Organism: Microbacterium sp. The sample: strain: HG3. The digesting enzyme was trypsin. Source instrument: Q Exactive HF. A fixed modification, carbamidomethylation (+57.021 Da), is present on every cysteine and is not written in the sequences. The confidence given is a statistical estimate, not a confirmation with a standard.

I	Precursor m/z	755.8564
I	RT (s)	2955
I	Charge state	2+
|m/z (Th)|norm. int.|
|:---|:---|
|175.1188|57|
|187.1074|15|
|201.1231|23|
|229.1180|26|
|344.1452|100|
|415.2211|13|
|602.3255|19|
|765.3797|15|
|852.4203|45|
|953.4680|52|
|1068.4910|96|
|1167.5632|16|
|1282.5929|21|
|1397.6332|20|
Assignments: {"175.1188": "y1", "201.1231": "a2", "229.1180": "b2", "344.1452": "b3", "602.3255": "y5", "852.4203": "y7", "953.4680": "y8", "1068.4910": "y9", "1167.5632": "y10", "1282.5929": "y11"}
Call: IDDVDTSYAQLDR
Est. probability: 0.99
Modifications: none
Elemental formula: C63H99N17O26
Precursor error: +2.3 ppm
Explained intensity: 88%
Bond coverage: 7 of 12
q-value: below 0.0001
Residues the ladder does not order: I1-D2, S7-Y8, A9-D12